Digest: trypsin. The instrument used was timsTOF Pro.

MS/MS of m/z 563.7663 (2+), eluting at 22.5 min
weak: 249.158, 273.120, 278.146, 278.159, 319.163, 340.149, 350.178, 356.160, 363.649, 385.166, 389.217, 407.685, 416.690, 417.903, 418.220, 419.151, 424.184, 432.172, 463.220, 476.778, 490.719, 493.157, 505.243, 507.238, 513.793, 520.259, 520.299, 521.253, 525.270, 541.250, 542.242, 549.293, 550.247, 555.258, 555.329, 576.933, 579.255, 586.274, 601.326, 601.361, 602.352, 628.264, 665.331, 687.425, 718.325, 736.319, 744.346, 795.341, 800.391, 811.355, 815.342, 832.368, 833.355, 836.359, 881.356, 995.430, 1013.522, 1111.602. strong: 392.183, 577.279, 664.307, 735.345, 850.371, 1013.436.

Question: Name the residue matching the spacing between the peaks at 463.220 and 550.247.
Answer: The spacing comes out at 87.027. That corresponds to serine (S), residue mass 87.032.

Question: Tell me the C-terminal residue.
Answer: Arginine (R).

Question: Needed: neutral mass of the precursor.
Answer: A neutral mass of 1125.518 Da follows from (m/z − 1.00728) × 2.

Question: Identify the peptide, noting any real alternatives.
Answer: {"LYDASGMVDR": 0.99}

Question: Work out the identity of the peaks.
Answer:
* 249.158 = a2
* 273.120 = y2-NH3
* 389.217 = y3
* 392.183 = b3
* 416.690 = y8-H2O 2+
* 463.220 = b4
* 520.259 = y4
* 550.247 = b5
* 555.258 = prec-NH3 2+
* 577.279 = y5
* 664.307 = y6
* 718.325 = y7-NH3
* 735.345 = y7
* 832.368 = y8-H2O
* 833.355 = y8-NH3
* 850.371 = y8
* 995.430 = y9-H2O
* 1013.436 = y9

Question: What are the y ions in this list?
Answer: y3, y4, y5, y6, y7, y8 and y9.

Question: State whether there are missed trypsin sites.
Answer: Zero missed sites.

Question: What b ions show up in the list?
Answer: b3, b4 and b5.